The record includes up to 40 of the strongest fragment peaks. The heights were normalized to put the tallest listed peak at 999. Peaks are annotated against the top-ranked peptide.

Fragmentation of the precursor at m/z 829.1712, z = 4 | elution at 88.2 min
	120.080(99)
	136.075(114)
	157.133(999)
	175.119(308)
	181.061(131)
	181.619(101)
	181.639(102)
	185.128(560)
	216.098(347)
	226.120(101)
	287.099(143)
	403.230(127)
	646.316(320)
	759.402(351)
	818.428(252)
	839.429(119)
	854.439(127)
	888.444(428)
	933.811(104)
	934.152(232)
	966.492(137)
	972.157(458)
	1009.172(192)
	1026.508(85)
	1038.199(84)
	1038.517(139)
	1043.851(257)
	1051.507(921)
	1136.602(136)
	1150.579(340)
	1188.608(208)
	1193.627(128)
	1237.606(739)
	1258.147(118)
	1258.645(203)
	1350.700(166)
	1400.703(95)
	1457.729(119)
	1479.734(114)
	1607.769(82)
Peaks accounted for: y1 +R at 175.119, y3 +LD at 403.230, y5 +NE at 646.316, y6 +I at 759.402, y7 +E at 888.444, y8 +Y at 1051.507, y9 +V at 1150.579, y10 +S at 1237.606, y11 +L at 1350.700, y13 +QE at 1607.769, y19++ at 1136.602, y20++ +N at 1193.627, y21++ +E at 1258.147, y24+++ +GNI at 933.811, y25++ +N[Deamidated] at 1457.729, y25+++ at 972.157, y27+++ +SQ at 1043.851, b2 +AL at 185.128, b14 at 1479.734, a2 at 157.133, int(SQ) at 216.098, int(N[Deamidated]GN) at 287.099, Imm-Y at 136.075, y24+++ M+1 at 934.152, y21++ M+1 at 1258.645
Suggested sequence: ALSQN[Deamidated]GNIENPRPSKVQELSVYEINELDR
Estimated probability: 60%
Alternatives: ALSQNGN[Deamidated]IENPRPSKVQELSVYEINELDR - 35%
These differ only in where the modification sits.
Source protein: Allene oxide cyclase 2, chloroplastic (AOC2, Q9LS02) | Position in protein: 66-94 | Protein's organism: Arabidopsis thaliana | Measured neutral mass: 3312.656 Da

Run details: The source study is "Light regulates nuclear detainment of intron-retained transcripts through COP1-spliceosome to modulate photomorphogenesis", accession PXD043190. Sample organism: Arabidopsis thaliana. Sample details: genotype: DCS3 overexpression (HA tag); treatment: immunoprecipitation bait DCS3 (HA tag). For digestion, trypsin was used. How were the spectra acquired? On Orbitrap Fusion, using HCD.